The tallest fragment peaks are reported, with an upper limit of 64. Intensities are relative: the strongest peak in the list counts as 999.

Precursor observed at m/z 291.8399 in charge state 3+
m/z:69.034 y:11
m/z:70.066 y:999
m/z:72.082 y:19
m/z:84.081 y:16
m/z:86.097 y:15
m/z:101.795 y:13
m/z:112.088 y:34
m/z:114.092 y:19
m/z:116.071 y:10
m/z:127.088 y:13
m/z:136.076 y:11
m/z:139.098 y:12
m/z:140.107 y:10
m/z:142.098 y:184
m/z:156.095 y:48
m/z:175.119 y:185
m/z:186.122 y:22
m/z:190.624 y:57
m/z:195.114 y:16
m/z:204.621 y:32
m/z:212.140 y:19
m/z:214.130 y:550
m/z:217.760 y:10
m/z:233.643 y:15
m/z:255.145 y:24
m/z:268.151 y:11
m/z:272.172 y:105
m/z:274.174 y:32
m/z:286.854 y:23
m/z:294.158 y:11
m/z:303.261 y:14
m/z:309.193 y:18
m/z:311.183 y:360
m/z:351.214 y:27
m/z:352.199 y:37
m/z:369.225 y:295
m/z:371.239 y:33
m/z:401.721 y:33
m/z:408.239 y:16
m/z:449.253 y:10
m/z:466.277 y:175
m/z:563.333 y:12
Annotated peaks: 175.119 is y1 +R; 272.172 is y2 +P; 369.225 is y3 +P; 466.277 is y4 +P; 233.643 is y4++; 563.333 is y5 +P; 214.130 is b2 +RG; 311.183 is b3 +P; 156.095 is b3++; 408.239 is b4 +P; 204.621 is b4++; 255.145 is y2-NH3; 351.214 is y3-H2O; 352.199 is y3-NH3; 449.253 is y4-NH3; 294.158 is b3-NH3; 195.114 is internal PP; 70.066 is imm(P); 112.088 is imm(R-NH3)
What it could be:
- RGPPPPPR (99%)
Mods: none; Theoretical neutral mass: 872.4981 Da; Precursor mass error: -0.2 ppm; Share of listed intensity explained: 83%; Cleavages seen: 6 of 7; Stretches of unproven order: R1-G2

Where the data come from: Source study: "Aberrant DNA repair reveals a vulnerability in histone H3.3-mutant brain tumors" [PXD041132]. The sample material stems from Homo sapiens. Experimental condition: strain: U2OS; material: cells (histone gel bands from total extract). The enzyme used for digestion was trypsin. Data were collected with HCD fragmentation on Q Exactive HF.